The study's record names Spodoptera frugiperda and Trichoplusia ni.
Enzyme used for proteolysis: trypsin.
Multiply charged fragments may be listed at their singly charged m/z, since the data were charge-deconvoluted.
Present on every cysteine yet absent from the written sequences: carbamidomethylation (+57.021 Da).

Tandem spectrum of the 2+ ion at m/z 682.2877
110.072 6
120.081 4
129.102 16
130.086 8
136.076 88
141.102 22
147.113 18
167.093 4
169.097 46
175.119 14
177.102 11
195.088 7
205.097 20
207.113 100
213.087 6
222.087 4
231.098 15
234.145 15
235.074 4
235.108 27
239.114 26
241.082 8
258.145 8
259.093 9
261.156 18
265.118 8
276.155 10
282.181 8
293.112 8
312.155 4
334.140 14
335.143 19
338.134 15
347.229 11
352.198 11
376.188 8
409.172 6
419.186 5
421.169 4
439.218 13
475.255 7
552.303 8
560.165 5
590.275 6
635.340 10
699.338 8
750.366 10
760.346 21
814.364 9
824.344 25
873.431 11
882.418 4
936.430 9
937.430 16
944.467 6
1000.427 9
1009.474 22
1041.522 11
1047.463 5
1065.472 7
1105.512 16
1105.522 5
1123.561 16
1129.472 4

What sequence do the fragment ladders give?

Precursor neutral mass is 1362.561 Da (m/z 682.2877, charge state 2+).

The y-ion series, read from the C-terminus, with a start of 19.018 (water plus a proton):
y1 147.113: +128.095 = K
y2 276.155: +129.042 = E
y3 439.218: +163.063 = Y
y4 552.303: +113.085 = L/I
y5 699.338: +147.035 = M(+15.99)
y6 814.364: +115.026 = a mass that would fit D
y? 1000.427: +186.063 = a mass that would fit W, or A + D, or E + G
y? 1129.472: +129.045 = E
The whole peptide (MH+) lies 234.10 above the last y ion, matching a mass that would fit A + Y, or F + S, or H + P

b series, N-terminal end first, starting from the mass of a proton (1.007):
b2 235.108: +234.101 = a mass that would fit A + Y, or F + S, or H + P
b? 421.169: +186.061 = a mass that would fit W, or A + D, or E + G

Joining the ladders at b 421.169 and y 1000.427: 57.02 = G
Joining the ladders at b 421.169 and y 814.364: 129.04 = E

So far the sequence reads [gap 234.101]EGE[gap 115.026]M[Oxidation]LYEK, with masses in place of the unread parts. L is written for L/I.

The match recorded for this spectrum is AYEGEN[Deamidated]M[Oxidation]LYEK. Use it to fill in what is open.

234.101 Da is AY, whose residues add up to 234.100.
115.026 Da is N[Deamidated], whose residues add up to 115.027.
Peptide mass: 1362.565 Da (calculated).

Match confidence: high
Labelled peaks:
| m/z | ion |
|---|---|
| 129.102 | y1-H2O+ |
| 130.086 | y1-NH3+ |
| 136.076 | imm. Y |
| 147.113 | y1+ |
| 207.113 | a2+ |
| 235.108 | b2+ |
| 258.145 | y2-H2O+ |
| 276.155 | y2+ |
| 421.169 | b4+ |
| 439.218 | y3+ |
| 552.303 | y4+ |
| 635.340 | y5-CH4SO+ |
| 699.338 | y5+ |
| 750.366 | y6-CH4SO+ |
| 814.364 | y6+ |
| 936.430 | y8-CH4SO+ |
| 1000.427 | y8+ |
| 1065.472 | y9-CH4SO+ |
| 1129.472 | y9+ |